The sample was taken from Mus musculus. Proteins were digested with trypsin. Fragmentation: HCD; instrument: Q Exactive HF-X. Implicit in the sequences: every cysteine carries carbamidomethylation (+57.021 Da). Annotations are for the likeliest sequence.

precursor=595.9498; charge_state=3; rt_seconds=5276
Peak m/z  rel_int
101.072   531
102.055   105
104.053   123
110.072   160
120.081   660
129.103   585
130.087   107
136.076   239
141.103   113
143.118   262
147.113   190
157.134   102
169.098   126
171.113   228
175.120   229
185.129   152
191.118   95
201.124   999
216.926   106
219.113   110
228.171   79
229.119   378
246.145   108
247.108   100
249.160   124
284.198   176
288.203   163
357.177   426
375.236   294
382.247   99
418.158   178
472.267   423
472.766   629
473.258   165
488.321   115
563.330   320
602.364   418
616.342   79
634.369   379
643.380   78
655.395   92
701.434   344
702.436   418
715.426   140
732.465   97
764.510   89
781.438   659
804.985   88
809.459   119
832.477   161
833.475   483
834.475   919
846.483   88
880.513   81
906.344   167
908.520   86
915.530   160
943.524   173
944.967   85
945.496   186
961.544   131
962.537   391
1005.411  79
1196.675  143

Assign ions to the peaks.
imm(Q) = 101.07, imm(M) = 104.05, imm(F) = 120.08, y1 = 175.12, y2 = 288.20, b7^2 = 418.16, y4 = 563.33, y5 = 634.37, y6 = 781.44, y7 = 880.51, b8 = 906.34, b9 = 1005.41

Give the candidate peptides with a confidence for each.
* CKDMNADAVFAFQLR | 90%
Likely also present: DLQMVNISLR, charge 2, m/z 594.82; its peaks: b2 = 229.12, b3 = 357.18, y3 = 375.24, y4 = 488.32, y5 = 602.36, y6 = 701.43, y7 = 832.48